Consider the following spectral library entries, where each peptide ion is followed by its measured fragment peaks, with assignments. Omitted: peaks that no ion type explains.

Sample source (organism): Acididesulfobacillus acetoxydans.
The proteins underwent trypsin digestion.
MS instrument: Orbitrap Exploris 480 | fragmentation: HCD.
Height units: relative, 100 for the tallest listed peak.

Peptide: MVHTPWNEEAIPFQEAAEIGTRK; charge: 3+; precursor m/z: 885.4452
• (102.055;5) [imm. E]
• (110.072;10) [imm. H]
• (217.135;11) [PF-CO internal]
• (239.115;8) [HT internal]
• (245.130;9) [PF internal]
• (258.110;3) [QE internal]
• (368.177;18) [b3+]
• (373.189;15) [PFQ internal]
• (461.285;14) [y4+]
• (469.225;22) [b4+]
• (498.226;8) [b8++]
• (502.232;12) [PFQE internal]
• (527.228;4) [PWNE internal]
• (543.290;6) [y10-NH3++]
• (551.800;7) [y10++]
• (553.742;5) [b9-H2O++]
• (554.236;4) [b9-NH3++]
• (562.748;18) [b9++]
• (573.271;5) [PFQEA internal]
• (574.370;12) [y5+]
• (589.261;5) [b10-H2O++]
• (589.756;7) [b10-NH3++]
• (598.267;13) [b10++]
• (625.333;4) [y11++]
• (656.268;4) [PWNEE internal]
• (664.856;3) [y12-H2O++]
• (665.351;8) [y12-NH3++]
• (673.860;77) [y12++]
• (703.416;12) [y6+]
• (727.308;13) [PWNEEA internal]
• (730.403;6) [y13++]
• (752.357;4) [b6+]
• (774.456;17) [y7+]
• (845.489;22) [y8+]
• (866.404;5) [b7+]
• (974.531;25) [y9+]
• (995.447;7) [b8+]
• (1093.562;20) [y19++]
• (1102.591;18) [y10+]
• (1124.490;9) [b9+]
• (1144.082;5) [y20++]
• (1144.576;9) [y20++ isotope]
• (1177.518;7) [b10-H2O+]
• (1195.528;43) [b10+]
• (1249.658;11) [y11+]
• (1290.600;8) [b11-H2O+]
• (1308.611;41) [b11+]
• (1329.695;5) [y12-NH3+]
• (1346.714;100) [y12+]
• (1459.788;4) [y13+]
Certainty: 99%